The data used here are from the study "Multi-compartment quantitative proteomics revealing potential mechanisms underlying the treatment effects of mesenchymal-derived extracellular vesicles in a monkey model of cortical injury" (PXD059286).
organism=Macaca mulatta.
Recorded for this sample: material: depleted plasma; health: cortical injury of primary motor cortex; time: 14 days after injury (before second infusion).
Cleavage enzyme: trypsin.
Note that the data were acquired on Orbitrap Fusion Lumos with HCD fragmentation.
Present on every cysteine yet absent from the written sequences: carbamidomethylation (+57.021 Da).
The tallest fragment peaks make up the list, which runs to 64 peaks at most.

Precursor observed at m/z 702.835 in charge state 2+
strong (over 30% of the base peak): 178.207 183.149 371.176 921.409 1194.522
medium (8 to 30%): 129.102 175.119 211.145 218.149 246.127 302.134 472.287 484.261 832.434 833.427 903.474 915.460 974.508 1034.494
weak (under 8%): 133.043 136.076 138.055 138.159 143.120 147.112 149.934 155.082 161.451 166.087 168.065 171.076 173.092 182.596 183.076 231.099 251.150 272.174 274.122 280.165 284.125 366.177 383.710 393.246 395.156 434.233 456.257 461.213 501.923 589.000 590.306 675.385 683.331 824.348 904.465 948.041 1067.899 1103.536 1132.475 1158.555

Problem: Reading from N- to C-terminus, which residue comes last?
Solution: It is arginine (R).

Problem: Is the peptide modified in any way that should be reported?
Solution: None to report.

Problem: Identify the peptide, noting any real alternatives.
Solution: {"PICLPCTEGTTR": "confident, 99%"}

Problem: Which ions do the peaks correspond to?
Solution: {"imm(C(cam))": 133.043, "y1": 175.119, "a2": 183.149, "b2": 211.145, "internal TE": 231.099, "internal IC-CO": 246.127, "internal IC": 274.122, "b3": 371.176, "y4": 434.233, "y8++": 461.213, "b4": 484.261, "y7": 824.348, "y8": 921.409, "y9": 1034.494, "y10": 1194.522}

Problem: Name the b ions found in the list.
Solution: b2, b3 and b4.